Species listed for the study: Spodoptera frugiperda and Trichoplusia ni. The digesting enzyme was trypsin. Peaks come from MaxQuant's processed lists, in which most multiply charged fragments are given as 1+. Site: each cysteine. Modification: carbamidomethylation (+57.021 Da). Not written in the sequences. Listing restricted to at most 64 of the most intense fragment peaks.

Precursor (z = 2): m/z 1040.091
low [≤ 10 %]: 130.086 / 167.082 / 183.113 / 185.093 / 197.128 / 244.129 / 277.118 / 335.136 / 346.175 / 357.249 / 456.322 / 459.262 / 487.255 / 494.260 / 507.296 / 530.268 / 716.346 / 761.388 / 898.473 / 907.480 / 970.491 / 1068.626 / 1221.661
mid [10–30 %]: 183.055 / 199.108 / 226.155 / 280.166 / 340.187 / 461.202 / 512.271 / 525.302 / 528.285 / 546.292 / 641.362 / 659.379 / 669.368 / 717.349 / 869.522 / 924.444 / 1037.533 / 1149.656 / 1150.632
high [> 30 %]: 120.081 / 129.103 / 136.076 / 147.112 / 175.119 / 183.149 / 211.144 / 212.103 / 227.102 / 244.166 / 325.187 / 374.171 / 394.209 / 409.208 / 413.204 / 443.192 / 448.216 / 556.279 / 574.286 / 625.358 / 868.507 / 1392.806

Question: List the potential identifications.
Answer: IPEFSLPNISLPSLDVLPK
Conf.: 0.99

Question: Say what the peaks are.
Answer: y1 at 147.112; y2 at 244.166; y3 at 357.249; y4 at 456.322; y8 at 868.507; y10 at 1068.626; y13 at 1392.806; b2 at 211.144; b3 at 340.187; b4 at 487.255; b5 at 574.286; b8 at 898.473; y1-H2O at 129.103; y1-NH3 at 130.086; y2-H2O at 226.155; b5-H2O at 556.279; a2 at 183.149; a4 at 459.262; a5 at 546.292; int LPN at 325.187; int PEF at 374.171; int PSLD at 413.204; int PEFS at 461.202; int PSLDV at 512.271; int PNISL at 525.302; int PSLDVL at 625.358; F immonium at 120.081

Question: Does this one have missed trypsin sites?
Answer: Zero.